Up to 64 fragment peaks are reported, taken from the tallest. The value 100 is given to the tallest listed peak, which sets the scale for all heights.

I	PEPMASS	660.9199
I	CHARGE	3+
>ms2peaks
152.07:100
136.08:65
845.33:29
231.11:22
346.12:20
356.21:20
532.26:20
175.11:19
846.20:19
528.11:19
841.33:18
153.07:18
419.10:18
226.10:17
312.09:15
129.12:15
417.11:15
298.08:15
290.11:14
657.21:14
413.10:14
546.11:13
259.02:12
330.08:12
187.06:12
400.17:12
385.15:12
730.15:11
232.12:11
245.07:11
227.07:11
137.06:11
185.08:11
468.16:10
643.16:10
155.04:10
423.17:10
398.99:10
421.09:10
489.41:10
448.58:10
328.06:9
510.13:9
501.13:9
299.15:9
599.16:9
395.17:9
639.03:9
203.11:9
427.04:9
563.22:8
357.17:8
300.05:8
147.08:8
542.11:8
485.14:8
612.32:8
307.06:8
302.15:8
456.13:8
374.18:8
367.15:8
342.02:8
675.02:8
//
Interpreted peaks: y1 175.11, b2-NH3 226.10, y2 290.11, b3 356.21, y3 419.10, y4 532.26, b6 657.21, b8-H3PO4 841.33, y7-H3PO4 845.33, y7-H3PO4 M+1 846.20
Ranked matches:
1. NKLEGDS(+79.97)DVDS(+79.97)ELEDR: 99%
Elemental formula: C72H119N21O40P2
Theoretical neutral mass: 1979.7398 Da
Precursor error: -1.0 ppm
Matched intensity: 20%
Protein: Unconventional myosin-XVIIIa (Myo18a, Q9JMH9)
Protein positions: 1960-1975

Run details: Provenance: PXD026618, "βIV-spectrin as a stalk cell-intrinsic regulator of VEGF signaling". The material is from Mus musculus. The experiment used Orbitrap Fusion Lumos as its mass spectrometer. Fragment tolerance: 0.5 m/z.